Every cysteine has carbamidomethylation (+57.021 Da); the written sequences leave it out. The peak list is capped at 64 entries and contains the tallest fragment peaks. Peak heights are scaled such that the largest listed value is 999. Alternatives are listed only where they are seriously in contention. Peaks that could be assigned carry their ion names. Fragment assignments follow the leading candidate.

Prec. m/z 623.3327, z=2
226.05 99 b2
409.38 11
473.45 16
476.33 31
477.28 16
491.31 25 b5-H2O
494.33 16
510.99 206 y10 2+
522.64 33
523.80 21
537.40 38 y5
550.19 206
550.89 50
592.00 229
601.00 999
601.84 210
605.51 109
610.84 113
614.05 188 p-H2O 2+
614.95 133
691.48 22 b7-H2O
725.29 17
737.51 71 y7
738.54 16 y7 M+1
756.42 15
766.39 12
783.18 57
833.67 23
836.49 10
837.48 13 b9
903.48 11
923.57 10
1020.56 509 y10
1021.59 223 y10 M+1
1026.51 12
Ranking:
1) [Delta:H(2)C(2)]-AQPSVSLGAAYR: 80%

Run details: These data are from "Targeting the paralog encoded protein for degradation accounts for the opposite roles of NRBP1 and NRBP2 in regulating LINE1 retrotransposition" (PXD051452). The specimen is from Homo sapiens. The study asks how the paralogous pseudokinases NRBP1 and NRBP2 regulate LINE1 retrotransposition. Endogenous NRBP1/2 was immunoprecipitated from MCF-7 cells with an antibody recognising both proteins and compared with a normal rabbit IgG control, in three replicates, to define the interactome. Conditions of this sample: strain: MCF-7; material: cells; extract: immunoprecipitate, in-gel trypsin digest. Enzymatic digestion was performed using trypsin. The fragment scans are low resolution (about ±0.5 m/z).